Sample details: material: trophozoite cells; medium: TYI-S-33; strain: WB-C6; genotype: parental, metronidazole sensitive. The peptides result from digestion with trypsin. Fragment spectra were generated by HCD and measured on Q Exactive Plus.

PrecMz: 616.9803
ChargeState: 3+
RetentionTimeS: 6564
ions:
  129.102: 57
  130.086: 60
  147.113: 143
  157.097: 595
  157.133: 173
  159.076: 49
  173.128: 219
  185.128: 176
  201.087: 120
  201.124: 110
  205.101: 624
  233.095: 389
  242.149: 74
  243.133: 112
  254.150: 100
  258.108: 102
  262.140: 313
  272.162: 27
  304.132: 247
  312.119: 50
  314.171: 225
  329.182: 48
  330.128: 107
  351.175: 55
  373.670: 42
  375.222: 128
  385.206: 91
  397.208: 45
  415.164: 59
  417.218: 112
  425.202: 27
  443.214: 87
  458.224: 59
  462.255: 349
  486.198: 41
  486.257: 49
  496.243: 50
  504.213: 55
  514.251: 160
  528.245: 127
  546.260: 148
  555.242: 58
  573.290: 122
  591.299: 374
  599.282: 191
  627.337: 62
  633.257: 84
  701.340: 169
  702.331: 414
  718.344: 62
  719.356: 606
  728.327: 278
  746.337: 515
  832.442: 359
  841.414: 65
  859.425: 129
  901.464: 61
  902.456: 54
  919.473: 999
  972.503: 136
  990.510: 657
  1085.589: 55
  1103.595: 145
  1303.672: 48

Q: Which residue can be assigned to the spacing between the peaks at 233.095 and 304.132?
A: They sit 71.037 apart, and that matches alanine (A) (residue mass 71.037).

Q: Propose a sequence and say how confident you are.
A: TMALEAEIASLQESLDK (confidence 0.99)

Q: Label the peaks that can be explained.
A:
m/z 919.473: y8+
m/z 990.510: y9+
m/z 205.101: a2+
m/z 719.356: y6+
m/z 746.337: b7+
m/z 702.331: y6-NH3+
m/z 233.095: b2+
m/z 591.299: y5+
m/z 832.442: y7+
m/z 462.255: y4+
m/z 262.140: y2+
m/z 728.327: b7-H2O+
m/z 304.132: b3+
m/z 314.171: int. ALE
m/z 173.128: int. SL-CO
m/z 599.282: b6-H2O+
m/z 185.128: int. AL
m/z 157.133: int. AL-CO
m/z 701.340: y6-H2O+
m/z 546.260: b5+
m/z 1103.595: y10+
m/z 147.113: y1+
m/z 972.503: y9-H2O+
m/z 859.425: b8+
m/z 375.222: y3+
m/z 528.245: b5-H2O+
m/z 573.290: y5-H2O+
m/z 201.087: int. EA
m/z 243.133: int. LE
m/z 417.218: b4+
m/z 201.124: int. SL
m/z 330.128: int. EAE
m/z 258.108: int. QE
m/z 254.150: int. IAS-H2O
m/z 385.206: int. ALEA
m/z 443.214: int. LEAE
m/z 242.149: int. LQ
m/z 841.414: b8-H2O+
m/z 718.344: a7+
m/z 901.464: y8-H2O+
m/z 130.086: y1-NH3+
m/z 458.224: int. SLQE
m/z 129.102: y1-H2O+
m/z 351.175: y6-H2O++
m/z 1085.589: y10-H2O+
m/z 312.119: int. EAE-H2O
m/z 159.076: int. AS
m/z 329.182: int. SLQ
m/z 1303.672: y12+
m/z 272.162: int. IAS

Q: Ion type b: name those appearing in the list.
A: b2, b3, b4, b5, b7 and b8.

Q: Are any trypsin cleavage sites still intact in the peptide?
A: No missed sites.